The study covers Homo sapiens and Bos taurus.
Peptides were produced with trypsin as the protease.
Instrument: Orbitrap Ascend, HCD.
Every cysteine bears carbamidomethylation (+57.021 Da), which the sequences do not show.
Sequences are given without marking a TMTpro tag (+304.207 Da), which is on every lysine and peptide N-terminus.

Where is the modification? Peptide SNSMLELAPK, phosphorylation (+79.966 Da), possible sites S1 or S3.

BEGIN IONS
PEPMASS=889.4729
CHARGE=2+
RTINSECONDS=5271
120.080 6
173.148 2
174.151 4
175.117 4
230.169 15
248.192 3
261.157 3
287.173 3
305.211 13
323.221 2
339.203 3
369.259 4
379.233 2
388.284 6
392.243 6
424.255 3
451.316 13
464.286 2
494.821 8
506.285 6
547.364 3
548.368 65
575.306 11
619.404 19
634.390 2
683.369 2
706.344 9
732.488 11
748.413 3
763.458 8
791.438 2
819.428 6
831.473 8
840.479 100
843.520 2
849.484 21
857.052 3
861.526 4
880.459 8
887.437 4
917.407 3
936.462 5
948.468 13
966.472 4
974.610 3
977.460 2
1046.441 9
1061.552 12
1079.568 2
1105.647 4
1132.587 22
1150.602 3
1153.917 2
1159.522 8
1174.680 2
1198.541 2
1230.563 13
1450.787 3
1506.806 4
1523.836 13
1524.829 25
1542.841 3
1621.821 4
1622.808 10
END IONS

Agreement with b_1 at 392.243 and b_2 at 506.285 is found for S3 but not for S1. S3 is the modified position, so the peptide reads SNS[Phospho]MLELAPK.

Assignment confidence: 99%
Fragment annotation:
305.211,whole tag
392.243,b_1
451.316,y_1
506.285,b_2
548.368,y_2
575.306,b_3-H3PO4
619.404,y_3
706.344,b_4-H3PO4
732.488,y_4
819.428,b_5-H3PO4
840.479,precursor-H3PO4++
843.520,y_5-H2O
861.526,y_5
880.459,precursor-H2O++
917.407,b_5
948.468,b_6-H3PO4
974.610,y_6
1046.441,b_6
1061.552,b_7-H3PO4
1105.647,y_7
1132.587,b_8-H3PO4
1159.522,b_7
1174.680,y_8-H3PO4
1230.563,b_8